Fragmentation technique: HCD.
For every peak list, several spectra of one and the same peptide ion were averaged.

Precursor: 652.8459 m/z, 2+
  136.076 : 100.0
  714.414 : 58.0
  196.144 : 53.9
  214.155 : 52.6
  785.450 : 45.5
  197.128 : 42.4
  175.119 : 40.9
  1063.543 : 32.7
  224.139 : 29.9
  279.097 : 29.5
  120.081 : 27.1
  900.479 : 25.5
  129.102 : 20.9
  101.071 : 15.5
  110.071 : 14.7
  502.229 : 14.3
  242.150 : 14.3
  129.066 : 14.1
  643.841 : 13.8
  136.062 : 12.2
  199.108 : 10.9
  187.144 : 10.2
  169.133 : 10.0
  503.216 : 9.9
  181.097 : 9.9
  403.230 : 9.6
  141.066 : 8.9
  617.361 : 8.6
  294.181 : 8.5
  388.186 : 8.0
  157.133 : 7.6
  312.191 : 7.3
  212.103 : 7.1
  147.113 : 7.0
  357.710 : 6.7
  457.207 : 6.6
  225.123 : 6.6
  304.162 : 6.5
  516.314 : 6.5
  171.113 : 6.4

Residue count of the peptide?
The peptide is 11 residues long.

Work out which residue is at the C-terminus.
Arginine, i.e. R.

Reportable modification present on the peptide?
No, there is none to report.

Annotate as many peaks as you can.
  175.119 y1
  304.162 y2
  403.230 y3
  516.314 y4
  617.361 y5
  714.414 y6
  357.710 y6²⁺
  785.450 y7
  900.479 y8
  1063.543 y9
  242.150 b2
  224.139 b2-H2O
  225.123 b2-NH3
  388.186 b3-NH3
  502.229 b4-H2O
  503.216 b4-NH3
  101.071 a1
  214.155 a2
  643.841 precursor-H2O²⁺
  171.113 PT-CO internal
  181.097 PT-H2O internal
  199.108 PT internal
  279.097 YD internal
  294.181 PTI-H2O internal
  312.191 PTI internal
  136.076 imm(Y)

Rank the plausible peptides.
1. QLYDAPTIVER (confident)

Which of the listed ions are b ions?
b2.